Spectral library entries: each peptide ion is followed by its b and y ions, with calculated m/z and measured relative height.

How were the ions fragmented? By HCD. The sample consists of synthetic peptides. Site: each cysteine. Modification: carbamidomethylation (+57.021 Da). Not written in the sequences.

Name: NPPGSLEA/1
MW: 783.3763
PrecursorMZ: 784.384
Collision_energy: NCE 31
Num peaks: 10
212.103 13 b2
219.098 2 y2
309.156 7 b3
332.182 2 y3
366.177 4 b4
453.209 4 b5
566.293 7 b6
573.288 34 y6
670.341 100 y7
695.336 5 b7

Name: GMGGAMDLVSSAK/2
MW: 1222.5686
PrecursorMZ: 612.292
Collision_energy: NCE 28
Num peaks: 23
147.113 6 y1
189.069 34 b2
218.150 4 y2
246.091 10 b3
303.112 5 b4
305.182 8 y3
374.149 10 b5
392.214 29 y4
425.721 4 y8²⁺
461.239 2 y9²⁺
489.750 1 y10²⁺
491.282 16 y5
505.190 3 b6
518.261 6 y11²⁺
583.781 5 y12²⁺
604.366 15 y6
620.217 1 b7
719.393 46 y7
733.301 1 b8
850.434 56 y8
921.471 18 y9
978.492 20 y10
1035.514 100 y11

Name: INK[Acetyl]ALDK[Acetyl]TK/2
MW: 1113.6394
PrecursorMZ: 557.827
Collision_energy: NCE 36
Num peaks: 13
147.113 8 y1
228.134 16 b2
248.160 17 y2
398.240 30 b3
418.266 42 y3
444.263 9 y7²⁺
469.277 5 b4
501.285 3 y8²⁺
533.293 48 y4
646.377 66 y5
717.414 100 y6
887.520 42 y7
1001.563 22 y8

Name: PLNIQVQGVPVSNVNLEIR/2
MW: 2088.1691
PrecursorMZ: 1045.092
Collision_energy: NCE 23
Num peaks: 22
175.119 5 y1
288.203 5 y2
325.187 7 b3
417.246 5 y3
438.271 8 b4
566.330 11 b5
644.373 5 y5
665.398 21 b6
793.457 13 b7
850.478 6 b8
857.484 2 y7
940.023 2 y17²⁺
944.516 11 y8
949.547 68 b9
1140.637 100 y10
1145.668 6 b11
1239.706 3 y11
1296.727 18 y12
1424.786 17 y13
1445.811 1 b14
1523.854 9 y14
1651.913 3 y15

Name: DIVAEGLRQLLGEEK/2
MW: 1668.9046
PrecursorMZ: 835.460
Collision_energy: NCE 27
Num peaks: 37
147.113 41 y1
229.118 49 b2
276.155 88 y2
328.187 36 b3
399.224 23 b4
405.198 11 y3
462.219 100 y4
491.769 7 b9²⁺
528.266 11 b5
543.319 3 y9²⁺
548.311 8 b10²⁺
571.830 37 y10²⁺
575.304 44 y5
585.288 10 b6
604.854 5 b11²⁺
633.364 4 b12²⁺
636.351 9 y11²⁺
671.870 33 y12²⁺
697.886 3 b13²⁺
698.372 10 b7
721.404 67 y13²⁺
762.407 3 b14²⁺
777.946 95 y14²⁺
816.446 10 y7
854.473 16 b8
972.547 15 y8
982.532 14 b9
1085.631 7 y9
1095.616 41 b10
1142.653 31 y10
1208.700 82 b11
1265.721 16 b12
1271.695 16 y11
1342.733 28 y12
1394.764 74 b13
1441.801 10 y13
1523.806 42 b14